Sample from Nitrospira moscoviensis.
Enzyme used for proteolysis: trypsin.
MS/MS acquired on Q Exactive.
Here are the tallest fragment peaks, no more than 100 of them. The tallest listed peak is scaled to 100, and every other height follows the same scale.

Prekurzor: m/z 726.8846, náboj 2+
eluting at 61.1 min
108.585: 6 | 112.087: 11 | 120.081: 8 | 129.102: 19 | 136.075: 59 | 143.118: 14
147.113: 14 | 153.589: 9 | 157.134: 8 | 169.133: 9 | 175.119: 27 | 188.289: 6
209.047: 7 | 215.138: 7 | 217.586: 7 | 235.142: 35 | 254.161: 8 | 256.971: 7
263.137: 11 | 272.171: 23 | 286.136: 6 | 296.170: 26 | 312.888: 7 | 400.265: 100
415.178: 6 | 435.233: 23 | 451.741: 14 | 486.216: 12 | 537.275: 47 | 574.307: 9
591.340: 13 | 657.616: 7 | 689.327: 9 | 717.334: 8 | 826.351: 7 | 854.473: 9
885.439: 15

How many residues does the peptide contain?
The peptide has 13 residues.

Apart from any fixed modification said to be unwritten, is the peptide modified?
No, there is none to report.

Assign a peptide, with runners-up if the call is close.
DGLEALEPLDPRK 0.99

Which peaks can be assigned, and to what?
147.113,y(1)
400.265,y(3)
854.473,y(7)
286.136,b(3)
415.178,b(4)
486.216,b(5)
129.102,y(1)-H2O
112.087,R-NH3 immonium

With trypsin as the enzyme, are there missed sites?
Yes; the enzyme missed 1, after R12.

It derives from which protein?
Putative Deoxyhypusine synthase (NITMOv2_4302, A0A0K2GII3), residues 12 to 24.

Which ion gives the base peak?
m/z 400.265 represents y(3), namely the last 3 residues (PRK), charge 1+.

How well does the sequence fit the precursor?
The calculated m/z comes out at 726.8883, for an error of -5.1 ppm.